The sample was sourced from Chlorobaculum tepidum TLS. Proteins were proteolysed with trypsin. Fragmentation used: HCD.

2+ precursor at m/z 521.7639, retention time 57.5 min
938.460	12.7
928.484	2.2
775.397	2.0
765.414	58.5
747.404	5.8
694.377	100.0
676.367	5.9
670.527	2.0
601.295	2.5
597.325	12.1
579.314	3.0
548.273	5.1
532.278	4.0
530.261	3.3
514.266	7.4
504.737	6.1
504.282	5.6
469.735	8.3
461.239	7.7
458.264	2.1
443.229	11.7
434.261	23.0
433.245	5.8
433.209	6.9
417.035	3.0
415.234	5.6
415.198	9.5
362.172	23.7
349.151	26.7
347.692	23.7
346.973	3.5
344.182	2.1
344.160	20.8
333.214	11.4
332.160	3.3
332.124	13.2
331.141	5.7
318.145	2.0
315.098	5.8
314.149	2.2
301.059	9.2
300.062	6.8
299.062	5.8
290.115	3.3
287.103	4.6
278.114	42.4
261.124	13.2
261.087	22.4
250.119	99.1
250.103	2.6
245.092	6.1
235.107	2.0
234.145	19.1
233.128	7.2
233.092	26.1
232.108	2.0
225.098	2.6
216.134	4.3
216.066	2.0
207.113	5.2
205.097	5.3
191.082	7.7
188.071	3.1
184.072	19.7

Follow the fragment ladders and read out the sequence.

Charge 2+ and m/z 521.7639 put the neutral mass of the precursor at 1041.513 Da.

y series read C-terminus first; origin at water plus a proton (19.018):
y2 234.145: +215.127 = a gap that fits K + S (order open)
y3 333.214: +99.069 = V
y4 434.261: +101.047 = T
y5 597.325: +163.064 = Y
y6 694.377: +97.052 = P
y7 765.414: +71.037 = A
y8 928.484: +163.070 = Y
From the final y ion to the whole peptide (MH+): 114.04 = N

The b ladder begins at 1.007 (a proton) and is read from the N-terminus:
b2 278.114: +277.107 = a gap that fits N + Y (order open)
b3 349.151: +71.037 = A

What the steps support is NYAPYTV(215.127 Da); they leave the rest open.

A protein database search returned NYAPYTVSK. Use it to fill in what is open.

215.127 Da is SK, whose residues add up to 215.127.
Calculated mass 1041.513 Da; observed 1041.513 Da.

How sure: 99%
Assignments:
234.145  y2
333.214  y3
434.261  y4
597.325  y5
694.377  y6
347.692  y6²⁺
765.414  y7
928.484  y8
278.114  b2
349.151  b3
216.134  y2-H2O
579.314  y5-H2O
676.367  y6-H2O
747.404  y7-H2O
261.087  b2-NH3
331.141  b3-H2O
332.124  b3-NH3
250.119  a2
207.113  internal-YA-CO
233.128  internal-PY-CO
235.107  internal-YA
261.124  internal-PY
332.160  internal-YAP
344.160  internal-PYT-H2O
362.172  internal-PYT
433.209  internal-APYT
461.239  internal-PYTV
548.273  internal-PYTVS